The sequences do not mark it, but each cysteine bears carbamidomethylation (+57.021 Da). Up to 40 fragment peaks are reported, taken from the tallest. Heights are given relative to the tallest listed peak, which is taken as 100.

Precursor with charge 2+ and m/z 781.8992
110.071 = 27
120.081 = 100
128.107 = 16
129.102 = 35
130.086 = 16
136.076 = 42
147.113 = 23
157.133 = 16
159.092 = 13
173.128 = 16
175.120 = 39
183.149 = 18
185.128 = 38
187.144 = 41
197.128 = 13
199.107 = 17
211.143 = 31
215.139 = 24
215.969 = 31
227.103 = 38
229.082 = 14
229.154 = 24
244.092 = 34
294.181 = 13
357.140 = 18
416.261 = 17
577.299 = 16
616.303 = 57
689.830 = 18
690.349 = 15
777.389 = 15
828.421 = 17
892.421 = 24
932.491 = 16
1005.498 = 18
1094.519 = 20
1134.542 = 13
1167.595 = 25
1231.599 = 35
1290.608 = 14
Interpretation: LAFPELDM[Oxidation]VDLQR
How sure: almost certain
Modified residues: oxidation on M8
Molecular formula: C69H111N17O22S
Calculated monoisotopic mass: 1561.7810 Da
Mass error: +1.8 ppm
Bond coverage: 8 of 12
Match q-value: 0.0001
Source protein: Haloacid dehalogenase-like hydrolase domain-containing 5 (Hdhd5, Q91WM2)
Neutral mass: 1561.784 Da
Annotated peaks: 120.081 is imm F; 157.133 is a_2+; 175.120 is y_1+; 185.128 is b_2+; 416.261 is y_3+; 616.303 is y_10++; 689.830 is y_11++; 777.389 is y_6+; 828.421 is y_7-CH4SO+; 892.421 is y_7+; 1005.498 is y_8+; 1134.542 is y_9+; 1167.595 is y_10-CH4SO+; 1231.599 is y_10+

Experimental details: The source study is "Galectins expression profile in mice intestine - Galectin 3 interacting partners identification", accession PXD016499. Sample: Mus musculus. The study asks whether glycolipid- and galectin-driven (GL-Lect) endocytosis operates in mouse intestinal enterocytes. Galectins in jejunum enterocyte lysates were enriched with lactose beads and identified by MS. His-tagged galectin-3 bound to jejunum (versus PBS alone) was pulled down with Ni-NTA to identify its binding partners. Recorded for this sample: strain: C57BL/6; material: jejunum enterocytes. Enzymatic digestion was performed using trypsin. Fragmentation technique: HCD.